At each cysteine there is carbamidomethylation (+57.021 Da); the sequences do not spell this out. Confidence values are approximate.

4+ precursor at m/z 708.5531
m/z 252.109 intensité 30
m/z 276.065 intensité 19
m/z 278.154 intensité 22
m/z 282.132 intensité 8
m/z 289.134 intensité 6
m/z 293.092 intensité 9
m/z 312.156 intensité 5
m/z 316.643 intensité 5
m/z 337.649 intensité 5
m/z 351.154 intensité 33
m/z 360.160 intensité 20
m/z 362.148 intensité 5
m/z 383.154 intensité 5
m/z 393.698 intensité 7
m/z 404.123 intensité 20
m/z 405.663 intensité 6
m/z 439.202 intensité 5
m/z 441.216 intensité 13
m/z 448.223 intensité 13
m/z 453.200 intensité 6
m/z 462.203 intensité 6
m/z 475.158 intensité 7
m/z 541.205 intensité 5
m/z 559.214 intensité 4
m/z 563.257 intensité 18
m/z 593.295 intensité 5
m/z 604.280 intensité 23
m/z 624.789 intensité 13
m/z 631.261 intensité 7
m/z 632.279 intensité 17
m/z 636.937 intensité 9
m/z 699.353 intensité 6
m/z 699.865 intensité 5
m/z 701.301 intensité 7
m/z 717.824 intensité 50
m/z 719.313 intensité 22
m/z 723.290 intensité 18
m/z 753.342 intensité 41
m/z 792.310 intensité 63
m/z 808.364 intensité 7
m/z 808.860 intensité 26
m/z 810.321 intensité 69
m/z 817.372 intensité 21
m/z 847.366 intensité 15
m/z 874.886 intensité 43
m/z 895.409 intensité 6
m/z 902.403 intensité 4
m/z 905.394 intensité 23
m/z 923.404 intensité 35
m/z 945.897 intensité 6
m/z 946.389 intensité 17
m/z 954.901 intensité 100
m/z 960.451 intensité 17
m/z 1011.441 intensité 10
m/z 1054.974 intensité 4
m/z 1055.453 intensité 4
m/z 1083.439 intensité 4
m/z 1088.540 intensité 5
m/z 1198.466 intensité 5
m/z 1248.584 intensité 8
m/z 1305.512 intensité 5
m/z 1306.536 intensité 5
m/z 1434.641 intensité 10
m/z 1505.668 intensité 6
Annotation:
278.154: y2+ +MK
441.216: y3+ +Y
604.280: y4+ +Y
719.313: y5+ +D
360.160: y5++
847.366: y6+ +Q
960.451: y7+ +L
1088.540: y8+ +K
1248.584: y9+ +C
624.789: y9++
1434.641: y11+ +GE
717.824: y11++
1505.668: y12+ +A
753.342: y12++
817.372: y13++ +Q
874.886: y14++ +D
954.901: y15++ +C
636.937: y15+++
1011.441: y16++ +I
252.109: b2+ +NH
563.257: b5+ +PVD
282.132: b5++
723.290: b6+ +C
362.148: b6++
810.321: b7+ +S
405.663: b7++
923.404: b8+ +I
462.203: b8++
1083.439: b9+ +C
1198.466: b10+ +D
792.310: b14++
701.301: y5-H2O+
351.154: y5-H2O++
808.364: y13-H2O++
808.860: y13-NH3++
945.897: y15-H2O++
946.389: y15-NH3++
905.394: b8-H2O+
453.200: b8-H2O++
895.409: a8+
276.065: internal DC
289.134: internal CK
312.156: internal PVD
404.123: internal CDQ
475.158: internal CDQA
Sequence: NHPVDCSICDQAGECKLQDYYMK (confidence 99%)
Modifications: only the fixed ones
Monoisotopic mass: 2830.1819 Da
Mass error: +0.5 ppm
Explained intensity: 88%
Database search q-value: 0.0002
From protein: NADH dehydrogenase I, G subunit (MXAN_2728, Q1D8S8)
Protein positions: 82-104
Taxon: Myxococcus xanthus
Specificity: one end was not made by the enzyme
Residues the ladder does not order: N1-H2, P3-D5, G13-E14, M22-K23

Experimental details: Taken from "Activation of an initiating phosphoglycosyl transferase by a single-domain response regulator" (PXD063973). organism=Myxococcus xanthus DK 1622. Recorded for this sample: strain: DK1622 background; material: cells. Proteolysis: trypsin. The peptide ions were fragmented by HCD; the mass spectrometer was Orbitrap Exploris 480.